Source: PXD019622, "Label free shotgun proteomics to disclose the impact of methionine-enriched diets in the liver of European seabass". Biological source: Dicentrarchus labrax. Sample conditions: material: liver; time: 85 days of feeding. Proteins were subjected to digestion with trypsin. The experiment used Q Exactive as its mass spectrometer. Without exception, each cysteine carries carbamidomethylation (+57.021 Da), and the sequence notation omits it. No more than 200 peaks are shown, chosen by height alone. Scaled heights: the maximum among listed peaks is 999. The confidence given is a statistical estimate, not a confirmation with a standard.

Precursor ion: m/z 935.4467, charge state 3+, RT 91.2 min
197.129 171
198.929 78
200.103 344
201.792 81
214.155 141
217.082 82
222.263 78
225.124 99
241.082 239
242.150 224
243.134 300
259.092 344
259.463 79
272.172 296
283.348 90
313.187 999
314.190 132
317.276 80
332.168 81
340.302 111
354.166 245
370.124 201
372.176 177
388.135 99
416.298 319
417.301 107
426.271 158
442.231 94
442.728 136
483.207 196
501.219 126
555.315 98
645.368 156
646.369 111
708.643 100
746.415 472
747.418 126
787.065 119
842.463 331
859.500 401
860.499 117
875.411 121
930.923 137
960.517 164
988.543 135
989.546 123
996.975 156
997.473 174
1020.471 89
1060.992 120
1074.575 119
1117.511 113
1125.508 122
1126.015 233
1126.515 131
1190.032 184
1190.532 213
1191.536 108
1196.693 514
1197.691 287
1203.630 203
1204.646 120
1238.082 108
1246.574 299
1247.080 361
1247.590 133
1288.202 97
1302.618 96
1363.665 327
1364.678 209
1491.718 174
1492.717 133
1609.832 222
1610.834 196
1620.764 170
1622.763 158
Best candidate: IAQLEEELEEEQCNTELTNDRLK - 95%
Modified residues: only the fixed ones | Calculated monoisotopic mass: 2803.3182 Da | Protein: Myosin-9 (LOC127357124, A0A8C4IEE6) | Precursor neutral mass: 2803.318 Da
Marked peaks: 200.103 = internal AQ, 214.155 = internal QL-CO, 225.124 = internal LE-H2O, 241.082 = internal EE-H2O, 242.150 = internal QL, 243.134 = internal LE, 259.092 = internal EE, 313.187 = b3, 314.190 = b3 M+1, 354.166 = internal LEE-H2O, 370.124 = internal EEE-H2O, 372.176 = internal LEE, 388.135 = internal EEE, 416.298 = y3, 417.301 = y3 M+1, 426.271 = b4, 442.231 = internal AQLE, 501.219 = internal LEEE, 555.315 = b5, 645.368 = y5, 646.369 = y5 M+1, 746.415 = y6, 747.418 = y6 M+1, 859.500 = y7, 860.499 = y7 M+1, 875.411 = y14^2, 930.923 = y15-H2O^2, 988.543 = y8, 989.546 = y8 M+1, 1060.992 = y17^2, 1125.508 = y18^2, 1126.015 = y18^2 M+1, 1126.515 = y18^2 M+2, 1190.032 = y19^2, 1190.532 = y19^2 M+1, 1203.630 = y10, 1246.574 = y20^2, 1247.080 = y20^2 M+1, 1247.590 = y20^2 M+2, 1363.665 = y11, 1364.678 = y11 M+1, 1491.718 = y12, 1492.717 = y12 M+1, 1620.764 = y13